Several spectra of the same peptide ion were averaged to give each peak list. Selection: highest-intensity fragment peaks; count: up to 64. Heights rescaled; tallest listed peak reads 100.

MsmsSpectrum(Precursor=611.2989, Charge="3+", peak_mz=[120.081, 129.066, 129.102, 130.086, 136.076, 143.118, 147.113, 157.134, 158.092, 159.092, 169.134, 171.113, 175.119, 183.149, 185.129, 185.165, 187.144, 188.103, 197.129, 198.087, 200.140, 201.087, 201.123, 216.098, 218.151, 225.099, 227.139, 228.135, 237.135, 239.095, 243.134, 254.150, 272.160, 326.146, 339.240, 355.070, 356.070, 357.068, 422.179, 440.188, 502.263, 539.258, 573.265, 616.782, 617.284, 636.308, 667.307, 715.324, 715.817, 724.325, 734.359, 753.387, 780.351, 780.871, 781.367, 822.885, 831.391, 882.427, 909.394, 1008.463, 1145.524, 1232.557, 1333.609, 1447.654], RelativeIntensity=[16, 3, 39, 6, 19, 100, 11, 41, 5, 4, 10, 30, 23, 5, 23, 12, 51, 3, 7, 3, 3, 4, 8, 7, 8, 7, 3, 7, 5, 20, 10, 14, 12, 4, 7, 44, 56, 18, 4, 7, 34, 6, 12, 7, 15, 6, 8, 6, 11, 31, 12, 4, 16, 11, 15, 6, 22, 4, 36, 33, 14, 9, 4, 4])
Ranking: {"GITINTSHVEYDTPT[Formyl]R": "low", "GITINTSHVEYDT[Formyl]PTR": "low"}
Positional isomers that this scan does not fully resolve.
Assignments (top candidate):
136.08,imm Y
143.12,a2
158.09,y1-NH3
171.11,b2
175.12,y1
188.10,internal NT-CO
198.09,internal NT-H2O
200.14,internal IN-CO
216.10,internal NT
225.10,internal SH
228.14,internal IN
237.14,internal HV
254.15,b3-H2O
272.16,b3
326.15,internal TSH
440.19,internal NTSH
502.26,y4
573.27,y9++
616.78,y10++
617.28,y5
667.31,y11++
715.32,y12-H2O++
715.82,y12-NH3++
724.33,y12++
780.35,y6
780.87,y13++
781.37,y13++ iso1
822.89,y14-NH3++
831.39,y14++
909.39,y7
1008.46,y8
1145.52,y9
1232.56,y10
1333.61,y11
1447.65,y12

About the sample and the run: Taxon: Escherichia coli. MS2 fragmentation method: HCD.